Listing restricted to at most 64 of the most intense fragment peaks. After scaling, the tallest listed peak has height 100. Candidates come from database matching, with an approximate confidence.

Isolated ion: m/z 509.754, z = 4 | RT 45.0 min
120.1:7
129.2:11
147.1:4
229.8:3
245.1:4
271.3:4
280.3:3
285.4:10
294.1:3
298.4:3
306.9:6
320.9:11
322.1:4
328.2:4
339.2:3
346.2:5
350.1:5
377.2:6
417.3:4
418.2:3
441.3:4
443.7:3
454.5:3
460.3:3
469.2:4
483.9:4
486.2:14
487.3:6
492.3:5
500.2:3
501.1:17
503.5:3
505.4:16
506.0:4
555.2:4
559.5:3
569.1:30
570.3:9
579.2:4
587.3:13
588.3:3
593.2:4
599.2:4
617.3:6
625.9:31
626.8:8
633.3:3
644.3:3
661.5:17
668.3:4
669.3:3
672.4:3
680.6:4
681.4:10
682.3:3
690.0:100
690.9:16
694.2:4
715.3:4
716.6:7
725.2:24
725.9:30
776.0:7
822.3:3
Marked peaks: y1 at 147.1 | y3 at 377.2 | y4 at 492.3 | y5 at 579.2 | y6 at 694.2 | y7 at 822.3 | y10++ at 569.1 | y11++ at 625.9 | y12++ at 661.5 | y13++ at 690.0 | y14++ at 725.2 | y15++ at 776.0 | b3 at 339.2 | b4 at 486.2 | b5 at 587.3 | b7 at 715.3 | y1-H2O at 129.2 | b5-H2O++ at 285.4 | p-H2O++++ at 505.4 | Imm-F at 120.1 | b5 iso1 at 588.3
Candidate: KLPFTAGANGEQKDSDTEK
Confidence in the match: 99%
Runners-up: none
Modified residues: none; Chemical formula: C86H138N24O33; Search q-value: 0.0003; Order not fixed by the main ion series: K1-P3, G10-Q12, T17-E18

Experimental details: Digest: trypsin. The spectra were recorded with HCD fragmentation. Expect fragment mass errors of up to 0.5 m/z.